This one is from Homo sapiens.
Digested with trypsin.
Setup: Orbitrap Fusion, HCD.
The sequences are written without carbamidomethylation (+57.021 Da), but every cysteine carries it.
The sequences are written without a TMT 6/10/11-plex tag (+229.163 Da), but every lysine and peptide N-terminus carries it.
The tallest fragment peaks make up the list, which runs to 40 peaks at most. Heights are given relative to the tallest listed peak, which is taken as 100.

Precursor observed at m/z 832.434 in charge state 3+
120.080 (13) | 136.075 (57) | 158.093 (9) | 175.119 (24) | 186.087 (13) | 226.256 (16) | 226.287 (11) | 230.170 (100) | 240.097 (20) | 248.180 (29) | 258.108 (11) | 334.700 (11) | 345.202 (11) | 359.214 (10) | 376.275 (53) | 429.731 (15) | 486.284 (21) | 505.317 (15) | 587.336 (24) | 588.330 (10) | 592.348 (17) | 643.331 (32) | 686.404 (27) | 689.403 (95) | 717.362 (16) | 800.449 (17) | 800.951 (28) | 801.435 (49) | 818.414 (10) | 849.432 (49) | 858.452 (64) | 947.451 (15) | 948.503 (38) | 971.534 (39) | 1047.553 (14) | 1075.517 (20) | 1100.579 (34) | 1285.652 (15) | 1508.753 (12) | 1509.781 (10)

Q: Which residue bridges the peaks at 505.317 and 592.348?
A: The residue mass of serine (S) is 87.032, which matches the gap of 87.031.

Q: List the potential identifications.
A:
* ANATVDGLEQGYVVCPSEK - very high, 99%

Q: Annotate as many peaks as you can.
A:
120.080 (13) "unassigned" | 136.075 (57) "imm. Y" | 158.093 (9) "int. NA-CO" | 175.119 (24) "unassigned" | 186.087 (13) "int. NA" | 226.256 (16) "unassigned" | 226.287 (11) "unassigned" | 230.170 (100) "tag ion" | 240.097 (20) "int. EQ-H2O" | 248.180 (29) "unassigned" | 258.108 (11) "int. EQ" | 334.700 (11) "unassigned" | 345.202 (11) "y4^2" | 359.214 (10) "unassigned" | 376.275 (53) "y1" | 429.731 (15) "unassigned" | 486.284 (21) "b3" | 505.317 (15) "y2" | 587.336 (24) "b4" | 588.330 (10) "unassigned" | 592.348 (17) "y3" | 643.331 (32) "unassigned" | 686.404 (27) "b5" | 689.403 (95) "y4" | 717.362 (16) "unassigned" | 800.449 (17) "unassigned" | 800.951 (28) "unassigned" | 801.435 (49) "b6" | 818.414 (10) "unassigned" | 849.432 (49) "y5" | 858.452 (64) "b7" | 947.451 (15) "unassigned" | 948.503 (38) "y6" | 971.534 (39) "b8" | 1047.553 (14) "y7" | 1075.517 (20) "unassigned" | 1100.579 (34) "b9" | 1285.652 (15) "b11" | 1508.753 (12) "unassigned" | 1509.781 (10) "unassigned"

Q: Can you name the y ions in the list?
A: y1, y2, y3, y4, y5, y6 and y7.

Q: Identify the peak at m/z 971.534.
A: At m/z 971.534: b8, corresponding to the first 8 residues (ANATVDGL), charge 1+.

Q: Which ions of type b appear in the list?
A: b3, b4, b5, b6, b7, b8, b9 and b11.